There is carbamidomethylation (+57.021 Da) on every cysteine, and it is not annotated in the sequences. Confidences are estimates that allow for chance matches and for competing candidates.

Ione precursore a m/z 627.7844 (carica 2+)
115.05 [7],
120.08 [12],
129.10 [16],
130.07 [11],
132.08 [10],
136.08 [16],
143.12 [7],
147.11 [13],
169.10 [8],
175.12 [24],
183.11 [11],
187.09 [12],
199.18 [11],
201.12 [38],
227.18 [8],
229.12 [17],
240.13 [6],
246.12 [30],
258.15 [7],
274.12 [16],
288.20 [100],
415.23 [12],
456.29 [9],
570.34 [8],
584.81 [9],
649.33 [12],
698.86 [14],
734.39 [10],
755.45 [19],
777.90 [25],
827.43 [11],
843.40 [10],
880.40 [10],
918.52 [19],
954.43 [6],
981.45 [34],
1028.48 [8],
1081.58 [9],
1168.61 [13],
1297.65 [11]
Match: SWTNDEDFIK
Confidence: fairly confident, 90%
Mods: none; Elemental formula: C56H79N13O20; Theoretical neutral mass: 1253.5564 Da; Mass error: -1.7 ppm; Cleavages seen: 3 of 9; Neutral mass: 1253.554 Da; Residues the ladder does not order: S1-W2, N4-I9
Assignments: [(120.08, "imm. F"), (129.10, "y1-18"), (147.11, "y1"), (246.12, "a2"), (274.12, "b2"), (880.40, "y7"), (981.45, "y8")]
Probable second peptide in the scan: EVVSAVESYYGKNPIAR, 3+, precursor 628.00. Ions: y1 175.12, b2 229.12, y4 456.29, y5 570.34, y7 755.45, y8 918.52, y9 1081.58, y10 1168.61, y11 1297.65

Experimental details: Proteins were proteolysed with trypsin. Acquisition details: instrument Orbitrap Exploris 480, fragmentation HCD.